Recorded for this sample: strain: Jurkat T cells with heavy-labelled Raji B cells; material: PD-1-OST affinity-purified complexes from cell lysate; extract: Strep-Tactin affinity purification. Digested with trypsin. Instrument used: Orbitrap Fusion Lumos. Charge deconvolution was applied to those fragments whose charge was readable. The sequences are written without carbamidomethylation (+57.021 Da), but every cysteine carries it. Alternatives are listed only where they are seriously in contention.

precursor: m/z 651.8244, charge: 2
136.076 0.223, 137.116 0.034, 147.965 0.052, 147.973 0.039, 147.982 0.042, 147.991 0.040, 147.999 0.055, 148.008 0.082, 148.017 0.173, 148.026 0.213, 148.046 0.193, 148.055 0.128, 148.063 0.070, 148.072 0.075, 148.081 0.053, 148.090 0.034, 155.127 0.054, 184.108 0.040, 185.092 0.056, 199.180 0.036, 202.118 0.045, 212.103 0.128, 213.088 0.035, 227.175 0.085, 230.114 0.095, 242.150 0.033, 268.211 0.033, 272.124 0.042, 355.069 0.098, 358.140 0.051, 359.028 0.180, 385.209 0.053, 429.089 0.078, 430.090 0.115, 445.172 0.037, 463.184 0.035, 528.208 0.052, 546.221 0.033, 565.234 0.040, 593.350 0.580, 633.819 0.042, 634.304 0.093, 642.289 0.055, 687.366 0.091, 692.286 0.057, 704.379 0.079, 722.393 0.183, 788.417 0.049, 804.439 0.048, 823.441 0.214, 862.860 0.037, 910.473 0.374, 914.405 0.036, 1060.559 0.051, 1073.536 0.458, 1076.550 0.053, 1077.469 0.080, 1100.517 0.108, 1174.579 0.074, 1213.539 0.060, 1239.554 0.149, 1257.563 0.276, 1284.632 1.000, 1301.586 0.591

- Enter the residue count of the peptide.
  11 residues.

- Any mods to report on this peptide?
  Modified: yes (a heavy SILAC label on K11).

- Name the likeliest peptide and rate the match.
  #1 QTYSTEPNNLK[Label:13C(6)15N(2)] [99%]

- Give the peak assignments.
  imm. Y 136.076 | y1-H2O 137.116 | y1 155.127 | a2 202.118 | b2-H2O 212.103 | b2-NH3 213.088 | b2 230.114 | y2 268.211 | b4-NH3 463.184 | y5 593.350 | b6-H2O 692.286 | y6-H2O 704.379 | y6 722.393 | y7 823.441 | y8 910.473 | y9 1073.536 | y10 1174.579

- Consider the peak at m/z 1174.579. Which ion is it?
  Assignment for m/z 1174.579: y10, i.e. the last 10 residues (TYSTEPNNLK), charge 1+.